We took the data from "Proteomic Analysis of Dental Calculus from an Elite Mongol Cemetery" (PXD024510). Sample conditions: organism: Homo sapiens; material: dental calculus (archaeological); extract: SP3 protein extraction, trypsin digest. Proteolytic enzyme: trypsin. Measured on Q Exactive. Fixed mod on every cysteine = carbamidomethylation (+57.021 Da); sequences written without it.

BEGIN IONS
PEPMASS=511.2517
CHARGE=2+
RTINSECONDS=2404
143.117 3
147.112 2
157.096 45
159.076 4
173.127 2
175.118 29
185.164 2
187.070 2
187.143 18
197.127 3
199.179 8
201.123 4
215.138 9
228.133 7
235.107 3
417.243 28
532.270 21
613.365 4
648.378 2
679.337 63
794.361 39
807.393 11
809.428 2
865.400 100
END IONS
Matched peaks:
157.096 → b2
159.076 → internal-AD-CO
175.118 → y1
187.070 → internal-AD
228.133 → b3
417.243 → y3
532.270 → y4
679.337 → y5
794.361 → y6
865.400 → y7
ID: GVADFDLER
Certainty: high
Also possible: none found
Modified residues: none | Formula: C44H68N12O16 | Calculated monoisotopic mass: 1020.4876 Da | Share of listed intensity explained: 82% | Bond coverage: 6 of 8 | Measured neutral mass: 1020.489 Da | Residues whose order the peaks leave open: G1-V2, L7-E8